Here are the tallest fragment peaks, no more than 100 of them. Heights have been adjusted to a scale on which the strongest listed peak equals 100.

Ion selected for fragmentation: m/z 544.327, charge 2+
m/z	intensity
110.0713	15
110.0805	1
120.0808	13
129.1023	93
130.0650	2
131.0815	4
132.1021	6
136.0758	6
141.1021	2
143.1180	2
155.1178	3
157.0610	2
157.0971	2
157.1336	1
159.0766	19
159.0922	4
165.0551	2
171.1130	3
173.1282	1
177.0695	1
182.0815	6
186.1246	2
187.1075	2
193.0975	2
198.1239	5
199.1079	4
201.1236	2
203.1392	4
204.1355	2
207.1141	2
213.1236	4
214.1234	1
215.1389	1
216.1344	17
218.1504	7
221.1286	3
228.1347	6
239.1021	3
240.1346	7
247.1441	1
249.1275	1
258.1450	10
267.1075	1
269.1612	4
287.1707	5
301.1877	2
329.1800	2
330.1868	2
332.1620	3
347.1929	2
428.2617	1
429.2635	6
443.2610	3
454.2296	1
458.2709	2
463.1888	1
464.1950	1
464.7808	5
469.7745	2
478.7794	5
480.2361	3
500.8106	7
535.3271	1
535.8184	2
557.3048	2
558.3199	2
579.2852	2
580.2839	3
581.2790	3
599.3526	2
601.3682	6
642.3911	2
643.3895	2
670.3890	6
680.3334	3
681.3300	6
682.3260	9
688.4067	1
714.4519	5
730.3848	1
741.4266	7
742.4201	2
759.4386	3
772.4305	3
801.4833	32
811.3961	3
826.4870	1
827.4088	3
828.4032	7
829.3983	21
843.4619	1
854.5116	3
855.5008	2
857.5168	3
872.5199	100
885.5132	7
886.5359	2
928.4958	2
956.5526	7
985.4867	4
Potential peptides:
- SKASLRELAL (high)
Intensity explained: 39% | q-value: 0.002 | Source protein: Ribonuclease inhibitor (RNH1, P13489) | Observed mass: 1086.639 Da
Peak labels:
- 132.1021: y1
- 198.1239: b2-H2O
- 199.1079: b2-NH3
- 203.1392: y2
- 216.1344: b2
- 269.1612: b3-H2O
- 287.1707: b3
- 301.1877: y5²⁺
- 428.2617: int. ASLR
- 443.2610: b8²⁺
- 469.7745: b9-H2O²⁺
- 478.7794: b9²⁺
- 500.8106: y9²⁺
- 535.3271: precursor-H2O²⁺
- 535.8184: precursor-NH3²⁺
- 601.3682: y5
- 643.3895: b6
- 714.4519: y6
- 772.4305: b7
- 801.4833: y7
- 854.5116: y8-H2O
- 855.5008: y8-NH3
- 857.5168: a8
- 872.5199: y8
- 885.5132: b8
- 956.5526: b9

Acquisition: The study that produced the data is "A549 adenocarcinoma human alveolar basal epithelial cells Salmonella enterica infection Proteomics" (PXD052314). Species in the dataset: Escherichia coli and Homo sapiens. Sample conditions: strain: A549; material: cells. Which protease was used? None; the peptides were measured undigested. Spectra were recorded on Orbitrap Exploris 480 using HCD fragmentation.